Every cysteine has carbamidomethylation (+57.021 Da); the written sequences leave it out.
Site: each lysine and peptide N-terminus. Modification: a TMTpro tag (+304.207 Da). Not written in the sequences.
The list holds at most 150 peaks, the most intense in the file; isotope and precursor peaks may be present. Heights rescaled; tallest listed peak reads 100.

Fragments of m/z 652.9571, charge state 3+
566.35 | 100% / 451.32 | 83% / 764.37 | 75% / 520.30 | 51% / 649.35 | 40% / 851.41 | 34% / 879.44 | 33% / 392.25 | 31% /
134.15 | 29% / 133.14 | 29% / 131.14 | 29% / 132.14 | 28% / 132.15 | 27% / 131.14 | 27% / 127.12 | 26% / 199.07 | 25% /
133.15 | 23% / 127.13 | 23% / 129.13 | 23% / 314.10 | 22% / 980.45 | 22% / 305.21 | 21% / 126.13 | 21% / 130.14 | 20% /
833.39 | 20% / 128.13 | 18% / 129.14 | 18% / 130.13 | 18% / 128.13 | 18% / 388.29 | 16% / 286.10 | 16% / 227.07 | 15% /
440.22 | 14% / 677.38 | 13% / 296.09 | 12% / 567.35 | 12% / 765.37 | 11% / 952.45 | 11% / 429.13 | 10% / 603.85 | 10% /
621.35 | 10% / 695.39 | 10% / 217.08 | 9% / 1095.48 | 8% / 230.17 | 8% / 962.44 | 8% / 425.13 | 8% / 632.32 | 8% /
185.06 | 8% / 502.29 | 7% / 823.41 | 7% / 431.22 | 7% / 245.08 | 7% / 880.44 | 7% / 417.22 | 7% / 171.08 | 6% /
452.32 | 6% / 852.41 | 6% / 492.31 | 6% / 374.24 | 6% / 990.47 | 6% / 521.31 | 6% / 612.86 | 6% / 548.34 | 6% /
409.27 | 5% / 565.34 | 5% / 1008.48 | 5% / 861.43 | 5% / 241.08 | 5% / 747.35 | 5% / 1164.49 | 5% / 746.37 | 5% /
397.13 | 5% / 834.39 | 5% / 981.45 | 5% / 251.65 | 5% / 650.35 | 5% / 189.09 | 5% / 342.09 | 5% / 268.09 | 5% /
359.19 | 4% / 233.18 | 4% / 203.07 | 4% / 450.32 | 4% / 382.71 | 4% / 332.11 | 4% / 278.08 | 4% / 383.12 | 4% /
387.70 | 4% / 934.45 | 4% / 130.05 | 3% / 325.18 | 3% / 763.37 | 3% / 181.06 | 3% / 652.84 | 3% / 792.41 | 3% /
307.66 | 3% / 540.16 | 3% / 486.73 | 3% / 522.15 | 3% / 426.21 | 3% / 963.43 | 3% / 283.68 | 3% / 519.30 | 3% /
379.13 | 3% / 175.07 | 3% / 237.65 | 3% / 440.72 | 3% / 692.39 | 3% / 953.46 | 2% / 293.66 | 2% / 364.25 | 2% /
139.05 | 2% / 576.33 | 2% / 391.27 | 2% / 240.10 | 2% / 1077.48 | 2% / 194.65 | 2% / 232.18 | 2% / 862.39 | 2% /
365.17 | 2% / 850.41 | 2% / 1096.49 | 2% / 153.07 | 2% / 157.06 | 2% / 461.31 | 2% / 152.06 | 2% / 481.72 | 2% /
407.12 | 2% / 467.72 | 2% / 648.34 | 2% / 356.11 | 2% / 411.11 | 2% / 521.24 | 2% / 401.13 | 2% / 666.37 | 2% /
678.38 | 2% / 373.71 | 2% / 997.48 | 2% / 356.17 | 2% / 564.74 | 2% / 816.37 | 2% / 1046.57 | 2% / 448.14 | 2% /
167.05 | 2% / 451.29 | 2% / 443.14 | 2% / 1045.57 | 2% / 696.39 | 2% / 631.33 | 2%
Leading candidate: SQEDSEDS[+79.9663]EDK
Match probability: 0.99
Mods: phosphorylation on S8 | Formula: C63[13C]14H124N15[15N]4O37P | Theoretical neutral mass: 1955.8494 Da | Cleavages seen: 10 of 10 | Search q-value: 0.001 | Precursor neutral mass: 1955.849 Da | Specificity: one end was not made by the enzyme | Residues whose order the peaks leave open: none
Fragment annotation: 566.35 y(2), 451.32 y(1), 764.37 b(4), 520.30 b(2), 649.35 b(3), 851.41 b(5), 879.44 y(5)-H3PO4, 392.25 b(1), 134.15 tag reporter, 133.14 tag reporter, 131.14 tag reporter, 132.14 tag reporter, 132.15 tag reporter, 131.14 tag reporter, 127.12 tag reporter, 199.07 internal SE-H2O, 133.15 tag reporter, 127.13 tag reporter, 129.13 tag reporter, 314.10 internal EDS-H2O, 980.45 b(6), 305.21 intact tag, 126.13 tag reporter, 130.14 tag reporter, 833.39 b(5)-H2O, 128.13 tag reporter, 129.14 tag reporter, 130.13 tag reporter, 128.13 tag reporter, 227.07 internal ED-H2O, 440.22 y(5)-H3PO4^2, 677.38 y(3)-H2O, 567.35 y(2) isotope, 765.37 b(4) isotope, 952.45 a(6), 621.35 a(3), 695.39 y(3), 217.08 internal SE, 1095.48 b(7), 962.44 b(6)-H2O, 632.32 b(3)-NH3, 185.06 internal DS-H2O, 502.29 b(2)-H2O, 823.41 a(5), 245.08 internal ED, 880.44 y(5)-H3PO4 isotope, 452.32 y(1) isotope, 852.41 b(5) isotope, 492.31 a(2), 521.31 b(2) isotope, 548.34 y(2)-H2O, 1008.48 y(6)-H3PO4, 747.35 b(4)-NH3, 1164.49 b(8)-H3PO4, 746.37 b(4)-H2O, 834.39 b(5)-H2O isotope, 981.45 b(6) isotope, 650.35 b(3) isotope, 189.09 internal SE-CO, 203.07 internal DS, 382.71 y(4)-H3PO4^2, 332.11 internal EDS, 963.43 b(6)-H2O isotope, 283.68 y(2)^2, 175.07 internal DS-CO, 440.72 y(5)-H3PO4^2 isotope, 953.46 a(6) isotope, 364.25 a(1), 1077.48 b(7)-H2O, 862.39 y(4), 1096.49 b(7) isotope, 678.38 y(3)-H2O isotope, 696.39 y(3) isotope, 631.33 b(3)-H2O

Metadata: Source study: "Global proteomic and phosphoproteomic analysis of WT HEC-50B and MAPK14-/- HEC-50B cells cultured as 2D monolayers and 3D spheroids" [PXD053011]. Sample origin: Homo sapiens. Conditions of this sample: strain: HEC-50B; material: cells; time: 12 days culture; extract: phosphopeptides (Fe-NTA enrichment); mixed conditions: wild type and MAPK14 knockout, 2D monolayer and 3D spheroid; fraction: 2. Protease used: trypsin. The peptide ions were fragmented by HCD; the mass spectrometer was Orbitrap Exploris 480.